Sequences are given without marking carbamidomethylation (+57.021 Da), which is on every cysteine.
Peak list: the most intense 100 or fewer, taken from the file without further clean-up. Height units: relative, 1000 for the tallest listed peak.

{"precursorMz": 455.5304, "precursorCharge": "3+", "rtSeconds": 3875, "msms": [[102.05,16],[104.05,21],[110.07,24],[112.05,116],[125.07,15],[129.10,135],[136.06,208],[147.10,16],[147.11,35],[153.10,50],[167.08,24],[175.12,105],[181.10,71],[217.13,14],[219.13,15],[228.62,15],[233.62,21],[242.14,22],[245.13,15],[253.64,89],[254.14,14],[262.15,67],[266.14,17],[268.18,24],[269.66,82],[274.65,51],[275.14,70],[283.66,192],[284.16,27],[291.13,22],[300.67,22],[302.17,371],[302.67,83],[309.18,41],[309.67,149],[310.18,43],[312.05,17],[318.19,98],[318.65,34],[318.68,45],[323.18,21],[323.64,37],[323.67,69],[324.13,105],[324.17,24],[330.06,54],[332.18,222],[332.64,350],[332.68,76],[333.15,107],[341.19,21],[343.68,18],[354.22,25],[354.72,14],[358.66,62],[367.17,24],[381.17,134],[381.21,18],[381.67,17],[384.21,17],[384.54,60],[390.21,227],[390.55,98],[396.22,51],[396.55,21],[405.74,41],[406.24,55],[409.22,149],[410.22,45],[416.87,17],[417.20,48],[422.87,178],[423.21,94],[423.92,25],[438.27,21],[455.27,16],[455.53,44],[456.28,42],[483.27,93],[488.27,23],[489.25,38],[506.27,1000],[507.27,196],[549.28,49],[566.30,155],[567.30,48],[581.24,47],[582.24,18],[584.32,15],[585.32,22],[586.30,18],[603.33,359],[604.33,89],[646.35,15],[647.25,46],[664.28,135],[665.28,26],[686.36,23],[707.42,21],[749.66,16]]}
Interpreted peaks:
ion	m/z
y1 +R	175.12
y2 +S	262.15
y3 +F	409.22
y4 +P	506.27
y4^2	253.64
y5 +P	603.33
y5^2	302.17
b4	581.24
b4^2	291.13
y2-17	245.13
y4-18	488.27
y4-17	489.25
y5-18	585.32
y5-17	586.30
y6-98	686.36
y6-98^2	343.68
b2-17	268.18
b3-98	354.22
b4-98	483.27
b4-98^2	242.14
b5-98	664.28
b5-98^2	332.64
b6-98^2	381.17
parent-98^3	422.87
parent^3	455.53
E immonium	102.05
y4^2 13C	254.14
y5^2 13C	302.67
b5-98^2 13C	333.15
b6-98^2 13C	381.67
y3 13C	410.22
parent-98^3 13C	423.21
y4 13C	507.27
b4 13C	582.24
y5 13C	604.33
b5-98 13C	665.28
Rank 1: KRS[Phospho]ET[Phospho]PPFSR (confidence 99%)
Modified residues: phosphorylation on S3 and phosphorylation on T5; Explained intensity: 54%; Bond coverage: 6 of 9; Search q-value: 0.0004; Source protein: SAP domain-containing protein (acin-1, P91156); Location: 466-475

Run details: The analysed material came from Caenorhabditis elegans. The study asks how C. elegans encodes a learned salt concentration, and seeks neuronal targets of the kinase PKC-1. Neuron-specific proteins were biotinylated by pan-neuronal TurboID and enriched with streptavidin. Total and phosphopeptide profiles were then compared between pkc-1 loss-of-function mutants and worms expressing gain-of-function pkc-1 pan-neuronally, in triplicate. Experimental condition: material: whole animals, neuronal proteins labelled by TurboID; genotype: pkc-1(nj3) loss of function; pan-neuronal TurboID; time: young adult; extract: streptavidin-enriched proteins, phosphopeptides. The digest was prepared with trypsin. Fragmentation by HCD; spectra measured on Q Exactive HF.